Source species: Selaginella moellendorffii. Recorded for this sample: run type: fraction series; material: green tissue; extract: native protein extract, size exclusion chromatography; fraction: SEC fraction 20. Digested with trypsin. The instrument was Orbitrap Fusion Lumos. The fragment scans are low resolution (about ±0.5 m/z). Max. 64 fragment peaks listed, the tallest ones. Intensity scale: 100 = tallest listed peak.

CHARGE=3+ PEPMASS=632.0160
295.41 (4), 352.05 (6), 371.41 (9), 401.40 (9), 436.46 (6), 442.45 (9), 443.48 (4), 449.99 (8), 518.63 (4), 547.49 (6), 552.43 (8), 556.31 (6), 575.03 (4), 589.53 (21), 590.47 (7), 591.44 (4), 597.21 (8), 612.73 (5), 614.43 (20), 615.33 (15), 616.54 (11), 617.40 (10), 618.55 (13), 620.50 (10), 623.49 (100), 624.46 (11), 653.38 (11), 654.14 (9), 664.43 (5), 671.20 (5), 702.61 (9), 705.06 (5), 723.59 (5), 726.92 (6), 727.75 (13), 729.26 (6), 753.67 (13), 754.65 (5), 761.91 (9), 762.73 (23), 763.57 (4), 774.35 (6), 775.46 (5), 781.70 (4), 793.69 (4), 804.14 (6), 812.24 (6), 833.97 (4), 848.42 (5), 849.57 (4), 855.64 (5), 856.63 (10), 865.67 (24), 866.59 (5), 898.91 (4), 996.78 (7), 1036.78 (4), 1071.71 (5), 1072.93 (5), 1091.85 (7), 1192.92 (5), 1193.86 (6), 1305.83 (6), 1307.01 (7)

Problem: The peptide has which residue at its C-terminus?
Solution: Arginine [R].

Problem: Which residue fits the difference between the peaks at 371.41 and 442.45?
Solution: The spacing of 71.04 matches alanine (A), whose residue mass is 71.04.

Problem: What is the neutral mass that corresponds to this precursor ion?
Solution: 1893.026 Da, found by subtracting 1.00728 from the m/z and multiplying the difference by 3.

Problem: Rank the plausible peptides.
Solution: ALGFPSEFFPVLFAVPR - 99%

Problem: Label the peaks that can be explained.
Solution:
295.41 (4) y5++, 352.05 (6) ?, 371.41 (9) y3, 401.40 (9) y7++, 436.46 (6) ?, 442.45 (9) y4, 443.48 (4) ?, 449.99 (8) y8++, 518.63 (4) ?, 547.49 (6) b10++, 552.43 (8) ?, 556.31 (6) ?, 575.03 (4) ?, 589.53 (21) y5, 590.47 (7) y5 iso1, 591.44 (4) ?, 597.21 (8) y10++ or b11++, 612.73 (5) ?, 614.43 (20) ?, 615.33 (15) ?, 616.54 (11) ?, 617.40 (10) ?, 618.55 (13) ?, 620.50 (10) ?, 623.49 (100) ?, 624.46 (11) ?, 653.38 (11) ?, 654.14 (9) ?, 664.43 (5) ?, 671.20 (5) ?, 702.61 (9) y6, 705.06 (5) y12++, 723.59 (5) ?, 726.92 (6) ?, 727.75 (13) ?, 729.26 (6) ?, 753.67 (13) y13++ or b14-H2O++, 754.65 (5) ?, 761.91 (9) ?, 762.73 (23) b14++, 763.57 (4) ?, 774.35 (6) ?, 775.46 (5) ?, 781.70 (4) ?, 793.69 (4) ?, 804.14 (6) ?, 812.24 (6) b15++, 833.97 (4) ?, 848.42 (5) ?, 849.57 (4) ?, 855.64 (5) y15++, 856.63 (10) ?, 865.67 (24) ?, 866.59 (5) ?, 898.91 (4) ?, 996.78 (7) b9, 1036.78 (4) ?, 1071.71 (5) ?, 1072.93 (5) ?, 1091.85 (7) ?, 1192.92 (5) y10, 1193.86 (6) ?, 1305.83 (6) b12, 1307.01 (7) ?

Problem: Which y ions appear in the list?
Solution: y3, y4, y5, y6, y7, y8, y10, y12 and y15.

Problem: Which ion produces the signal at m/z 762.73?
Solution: What appears at m/z 762.73 is b14++, namely the first 14 residues (ALGFPSEFFPVLFA), charge 2+.

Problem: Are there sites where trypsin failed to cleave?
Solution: No.

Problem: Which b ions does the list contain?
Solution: b9, b10, b12, b14 and b15.